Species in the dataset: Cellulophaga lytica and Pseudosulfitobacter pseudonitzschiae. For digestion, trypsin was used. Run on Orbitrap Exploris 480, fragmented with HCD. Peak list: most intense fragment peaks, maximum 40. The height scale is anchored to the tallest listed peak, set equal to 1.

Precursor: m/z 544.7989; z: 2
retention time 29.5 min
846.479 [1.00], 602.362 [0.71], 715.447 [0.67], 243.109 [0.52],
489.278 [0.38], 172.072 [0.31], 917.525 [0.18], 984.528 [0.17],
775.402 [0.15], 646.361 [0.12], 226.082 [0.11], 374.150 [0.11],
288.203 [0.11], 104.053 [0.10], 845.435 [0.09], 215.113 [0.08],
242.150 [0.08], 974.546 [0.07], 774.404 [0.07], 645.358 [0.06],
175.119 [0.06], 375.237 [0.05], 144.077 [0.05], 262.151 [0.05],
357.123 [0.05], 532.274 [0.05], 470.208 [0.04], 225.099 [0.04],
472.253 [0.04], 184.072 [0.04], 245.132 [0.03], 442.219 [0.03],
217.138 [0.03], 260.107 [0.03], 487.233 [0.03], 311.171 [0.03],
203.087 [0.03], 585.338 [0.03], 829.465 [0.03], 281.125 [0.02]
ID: NGAMLINLSR
Probability: 99%
Mods: none | Formula: C45H81N15O14S | Calculated monoisotopic mass: 1087.5808 Da | Mass error: +2.2 ppm | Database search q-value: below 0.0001 | Protein's organism: Cellulophaga lytica | Measured neutral mass: 1087.583 Da | Order taken from the database: none
Explained peaks: immonium M (104.05) | a(2) (144.08) | b(2) (172.07) | y(1) (175.12) | internal AM (203.09) | a(3) (215.11) | internal ML-CO (217.14) | b(3)-H2O (225.10) | b(3)-NH3 (226.08) | b(3) (243.11) | internal ML (245.13) | internal GAM (260.11) | y(2) (262.15) | b(4)-NH3 (357.12) | b(4) (374.15) | y(3) (375.24) | b(5)-NH3 (470.21) | y(4)-NH3 (472.25) | b(5) (487.23) | y(4) (489.28) | y(5)-NH3 (585.34) | y(5) (602.36) | y(6) (715.45) | y(7)-NH3 (829.47) | y(7) (846.48) | y(8) (917.53) | y(9) (974.55)